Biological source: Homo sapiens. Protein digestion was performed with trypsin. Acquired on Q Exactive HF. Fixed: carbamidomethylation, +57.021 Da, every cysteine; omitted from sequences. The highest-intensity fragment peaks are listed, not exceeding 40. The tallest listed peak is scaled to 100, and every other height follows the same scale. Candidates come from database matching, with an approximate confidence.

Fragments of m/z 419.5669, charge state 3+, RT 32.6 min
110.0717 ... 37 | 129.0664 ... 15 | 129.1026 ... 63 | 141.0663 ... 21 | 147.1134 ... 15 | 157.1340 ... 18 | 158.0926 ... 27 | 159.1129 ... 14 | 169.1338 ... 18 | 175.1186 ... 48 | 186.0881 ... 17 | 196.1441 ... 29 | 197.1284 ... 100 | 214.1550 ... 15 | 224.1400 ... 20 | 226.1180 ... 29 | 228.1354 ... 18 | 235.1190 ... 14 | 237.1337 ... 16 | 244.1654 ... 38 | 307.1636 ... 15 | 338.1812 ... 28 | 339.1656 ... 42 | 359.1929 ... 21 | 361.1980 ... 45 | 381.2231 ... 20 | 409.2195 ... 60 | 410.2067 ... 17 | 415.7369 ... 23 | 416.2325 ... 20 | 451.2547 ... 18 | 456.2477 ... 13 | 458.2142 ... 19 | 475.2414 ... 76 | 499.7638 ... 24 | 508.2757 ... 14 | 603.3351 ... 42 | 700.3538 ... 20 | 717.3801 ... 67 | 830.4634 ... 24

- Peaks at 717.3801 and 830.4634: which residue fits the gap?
  The residue mass of leucine or isoleucine (L/I) is 113.0841, which matches the gap of 113.0833.

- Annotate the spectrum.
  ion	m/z
y1	175.12
y2	361.20
y3	475.24
y4	603.34
y5	717.38
y5++	359.19
y6	830.46
y6++	415.74
y7++	451.25
y8++	508.28
y1-NH3	158.09
y3-NH3	458.21
y5-NH3	700.35
y8-NH3++	499.76
b2-H2O	224.14
b3-H2O	338.18
b3-NH3	339.17
b4-H2O	409.22
b4-NH3	410.21
a2	214.16
internal NA	186.09
internal LN	228.14

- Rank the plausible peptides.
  {"QLNALNKNWR": 0.99}

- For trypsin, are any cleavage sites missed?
  1, located after K7.

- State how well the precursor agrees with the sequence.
  The calculated m/z equals 419.5668; accordingly, the error equals +0.3 ppm.

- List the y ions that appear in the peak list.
  y1, y2, y3, y4, y5, y6, y7 and y8.

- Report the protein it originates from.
  Aldo-keto reductase family 1 member A1 (AKR1A1, P14550), residues 288 to 297.